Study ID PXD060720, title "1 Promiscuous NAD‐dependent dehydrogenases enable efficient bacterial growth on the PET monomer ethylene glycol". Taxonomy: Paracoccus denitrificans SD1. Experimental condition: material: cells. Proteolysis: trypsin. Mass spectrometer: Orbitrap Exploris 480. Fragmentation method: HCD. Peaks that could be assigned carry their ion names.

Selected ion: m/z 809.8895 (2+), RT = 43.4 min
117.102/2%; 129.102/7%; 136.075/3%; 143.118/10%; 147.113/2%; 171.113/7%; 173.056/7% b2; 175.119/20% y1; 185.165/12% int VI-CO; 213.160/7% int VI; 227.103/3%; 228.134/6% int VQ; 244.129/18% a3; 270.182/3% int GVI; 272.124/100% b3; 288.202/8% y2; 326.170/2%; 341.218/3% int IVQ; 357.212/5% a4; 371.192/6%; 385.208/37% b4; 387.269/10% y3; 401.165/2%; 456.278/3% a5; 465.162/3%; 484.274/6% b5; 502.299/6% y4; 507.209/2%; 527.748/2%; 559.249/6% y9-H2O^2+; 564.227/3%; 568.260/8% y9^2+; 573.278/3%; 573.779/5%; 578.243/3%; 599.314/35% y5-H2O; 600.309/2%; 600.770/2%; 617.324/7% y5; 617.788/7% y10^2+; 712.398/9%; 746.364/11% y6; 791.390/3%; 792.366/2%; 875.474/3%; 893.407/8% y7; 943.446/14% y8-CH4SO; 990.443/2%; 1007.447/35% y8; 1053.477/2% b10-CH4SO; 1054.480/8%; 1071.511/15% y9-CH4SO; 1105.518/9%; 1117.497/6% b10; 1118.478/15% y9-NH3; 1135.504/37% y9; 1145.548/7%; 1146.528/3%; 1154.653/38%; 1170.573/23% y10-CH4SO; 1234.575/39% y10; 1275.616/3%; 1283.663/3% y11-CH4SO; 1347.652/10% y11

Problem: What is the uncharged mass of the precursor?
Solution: The value is 1617.764 Da, the product of (m/z − 1.00728) and 2.

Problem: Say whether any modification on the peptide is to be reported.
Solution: Yes (oxidation on M8).

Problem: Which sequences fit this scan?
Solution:
- DGVIVQNM(+15.99)EDDVIR (prob. 0.99)

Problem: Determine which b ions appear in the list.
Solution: b2, b3, b4, b5 and b10.